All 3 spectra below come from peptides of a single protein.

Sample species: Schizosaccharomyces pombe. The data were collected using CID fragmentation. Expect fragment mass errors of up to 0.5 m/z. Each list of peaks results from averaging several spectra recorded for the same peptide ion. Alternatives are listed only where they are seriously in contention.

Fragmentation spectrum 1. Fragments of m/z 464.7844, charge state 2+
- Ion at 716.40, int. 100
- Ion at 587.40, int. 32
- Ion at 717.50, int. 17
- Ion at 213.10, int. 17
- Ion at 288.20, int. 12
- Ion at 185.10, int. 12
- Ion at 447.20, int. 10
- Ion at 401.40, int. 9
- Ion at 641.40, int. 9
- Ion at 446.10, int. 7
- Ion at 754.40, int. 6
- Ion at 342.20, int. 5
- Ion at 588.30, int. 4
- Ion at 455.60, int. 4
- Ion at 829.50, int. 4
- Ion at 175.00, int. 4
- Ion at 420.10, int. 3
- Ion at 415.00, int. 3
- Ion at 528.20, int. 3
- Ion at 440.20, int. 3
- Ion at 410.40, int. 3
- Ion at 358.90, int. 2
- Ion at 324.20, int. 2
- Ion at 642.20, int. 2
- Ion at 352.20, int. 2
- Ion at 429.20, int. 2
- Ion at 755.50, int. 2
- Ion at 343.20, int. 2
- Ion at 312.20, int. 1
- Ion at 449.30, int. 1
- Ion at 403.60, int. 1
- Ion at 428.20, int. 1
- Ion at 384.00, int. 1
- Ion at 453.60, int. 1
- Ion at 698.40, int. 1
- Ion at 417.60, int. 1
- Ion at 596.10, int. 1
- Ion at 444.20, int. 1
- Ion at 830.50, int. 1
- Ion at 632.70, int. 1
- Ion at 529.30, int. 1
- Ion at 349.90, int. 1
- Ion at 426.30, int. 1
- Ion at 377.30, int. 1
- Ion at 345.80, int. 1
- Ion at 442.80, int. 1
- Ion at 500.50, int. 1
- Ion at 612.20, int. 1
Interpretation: VLEWLIR
Match confidence: very high, 99%
Fragment ions:
y_1 +R: 175.00
y_2 +I: 288.20
y_3 +L: 401.40
y_4 +W: 587.40
y_5 +E: 716.40
y_5^2: 358.90
y_6 +L: 829.50
b_2 +VL: 213.10
b_3 +E: 342.20
b_4 +W: 528.20
b_5 +L: 641.40
b_6 +I: 754.40
b_3-H2O: 324.20
a_2: 185.10
b_4 isotope: 529.30
y_4 isotope: 588.30
y_5 isotope: 717.50
b_6 isotope: 755.50
y_6 isotope: 830.50

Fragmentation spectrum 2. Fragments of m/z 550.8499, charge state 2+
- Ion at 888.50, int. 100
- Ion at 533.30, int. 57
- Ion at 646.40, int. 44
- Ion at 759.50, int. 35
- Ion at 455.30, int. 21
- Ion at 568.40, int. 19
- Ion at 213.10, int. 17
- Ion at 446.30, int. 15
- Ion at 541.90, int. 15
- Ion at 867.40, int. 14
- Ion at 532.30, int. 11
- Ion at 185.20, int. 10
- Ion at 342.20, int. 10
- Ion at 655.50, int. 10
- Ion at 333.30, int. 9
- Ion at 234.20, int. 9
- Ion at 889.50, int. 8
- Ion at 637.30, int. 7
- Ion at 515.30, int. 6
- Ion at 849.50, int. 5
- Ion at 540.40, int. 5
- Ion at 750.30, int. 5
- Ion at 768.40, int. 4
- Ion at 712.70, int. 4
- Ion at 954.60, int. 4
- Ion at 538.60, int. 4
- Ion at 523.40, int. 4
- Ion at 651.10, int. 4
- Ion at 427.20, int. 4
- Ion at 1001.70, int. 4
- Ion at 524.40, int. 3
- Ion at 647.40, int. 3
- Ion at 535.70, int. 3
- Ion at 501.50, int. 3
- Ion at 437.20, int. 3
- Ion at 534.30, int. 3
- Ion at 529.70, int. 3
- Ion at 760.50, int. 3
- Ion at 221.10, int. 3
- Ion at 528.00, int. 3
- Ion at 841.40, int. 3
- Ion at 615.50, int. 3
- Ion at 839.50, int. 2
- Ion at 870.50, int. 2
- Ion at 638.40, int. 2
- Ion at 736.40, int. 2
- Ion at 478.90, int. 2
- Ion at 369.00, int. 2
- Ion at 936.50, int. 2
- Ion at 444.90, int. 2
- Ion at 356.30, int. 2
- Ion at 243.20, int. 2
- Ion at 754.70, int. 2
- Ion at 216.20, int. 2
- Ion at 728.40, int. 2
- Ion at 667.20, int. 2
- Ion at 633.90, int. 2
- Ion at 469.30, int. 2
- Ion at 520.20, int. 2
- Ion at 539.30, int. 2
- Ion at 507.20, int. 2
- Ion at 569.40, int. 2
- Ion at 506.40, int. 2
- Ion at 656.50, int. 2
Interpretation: VLELISLVSK
Match confidence: very high, 99%
Fragment ions:
y_2 +SK: 234.20
y_3 +V: 333.30
y_4 +L: 446.30
y_5 +S: 533.30
y_6 +I: 646.40
y_7 +L: 759.50
y_8 +E: 888.50
y_8^2: 444.90
y_9 +L: 1001.70
y_9^2: 501.50
b_2 +VL: 213.10
b_3 +E: 342.20
b_4 +L: 455.30
b_5 +I: 568.40
b_6 +S: 655.50
b_7 +L: 768.40
b_9 +VS: 954.60
y_5-H2O: 515.30
y_8-H2O: 870.50
b_4-H2O: 437.20
b_6-H2O: 637.30
b_8-H2O: 849.50
b_9-H2O: 936.50
a_2: 185.20
a_4: 427.20
a_5: 540.40
parent-H2O^2: 541.90
y_5 isotope: 534.30
b_5 isotope: 569.40
b_6-H2O isotope: 638.40
y_6 isotope: 647.40
b_6 isotope: 656.50
y_7 isotope: 760.50
y_8 isotope: 889.50

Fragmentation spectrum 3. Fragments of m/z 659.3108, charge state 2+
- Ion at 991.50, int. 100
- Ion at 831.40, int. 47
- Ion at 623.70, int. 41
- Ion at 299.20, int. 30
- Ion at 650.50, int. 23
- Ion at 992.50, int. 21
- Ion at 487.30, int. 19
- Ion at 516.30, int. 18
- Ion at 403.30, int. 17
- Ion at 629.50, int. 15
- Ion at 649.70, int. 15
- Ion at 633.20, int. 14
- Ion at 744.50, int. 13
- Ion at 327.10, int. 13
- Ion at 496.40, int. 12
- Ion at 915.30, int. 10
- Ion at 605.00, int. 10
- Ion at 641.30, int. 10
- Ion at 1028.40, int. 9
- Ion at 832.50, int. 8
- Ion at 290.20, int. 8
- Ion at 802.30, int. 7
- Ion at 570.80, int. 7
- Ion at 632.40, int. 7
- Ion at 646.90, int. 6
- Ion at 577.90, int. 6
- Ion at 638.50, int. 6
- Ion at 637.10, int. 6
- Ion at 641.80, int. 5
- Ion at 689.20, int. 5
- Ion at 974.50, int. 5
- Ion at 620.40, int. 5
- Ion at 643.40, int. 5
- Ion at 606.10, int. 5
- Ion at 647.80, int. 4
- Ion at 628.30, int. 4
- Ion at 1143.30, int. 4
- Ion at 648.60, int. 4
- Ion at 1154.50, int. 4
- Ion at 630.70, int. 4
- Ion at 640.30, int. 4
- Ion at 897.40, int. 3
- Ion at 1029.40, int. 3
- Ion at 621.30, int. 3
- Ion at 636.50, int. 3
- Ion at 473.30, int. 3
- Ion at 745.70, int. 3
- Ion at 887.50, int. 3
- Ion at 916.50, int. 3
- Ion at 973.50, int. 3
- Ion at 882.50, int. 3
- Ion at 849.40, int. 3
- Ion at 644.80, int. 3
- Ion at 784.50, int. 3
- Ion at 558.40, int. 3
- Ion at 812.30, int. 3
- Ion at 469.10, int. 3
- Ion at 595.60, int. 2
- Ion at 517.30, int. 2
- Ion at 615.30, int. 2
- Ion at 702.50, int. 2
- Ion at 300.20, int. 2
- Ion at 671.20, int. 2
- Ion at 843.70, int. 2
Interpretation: YYC[Carbamidomethyl]SDLLLDR
Match confidence: very high, 99%
Fragment ions:
y_2 +DR: 290.20
y_3 +L: 403.30
y_4 +L: 516.30
y_5 +L: 629.50
y_6 +D: 744.50
y_7 +S: 831.40
y_8 +C[Carbamidomethyl]: 991.50
y_8^2: 496.40
y_9 +Y: 1154.50
b_2 +YY: 327.10
b_3 +C[Carbamidomethyl]: 487.30
b_5 +SD: 689.20
b_6 +L: 802.30
b_7 +L: 915.30
b_8 +L: 1028.40
y_8-H2O: 973.50
y_8-NH3: 974.50
b_3-H2O: 469.10
b_5-H2O: 671.20
b_7-H2O: 897.40
a_2: 299.20
parent-H2O^2: 650.50
y_4 isotope: 517.30
y_7 isotope: 832.50
y_8 isotope: 992.50
b_8 isotope: 1029.40

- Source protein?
  U3 small nucleolar RNA-associated protein 10 (utp10, O60179).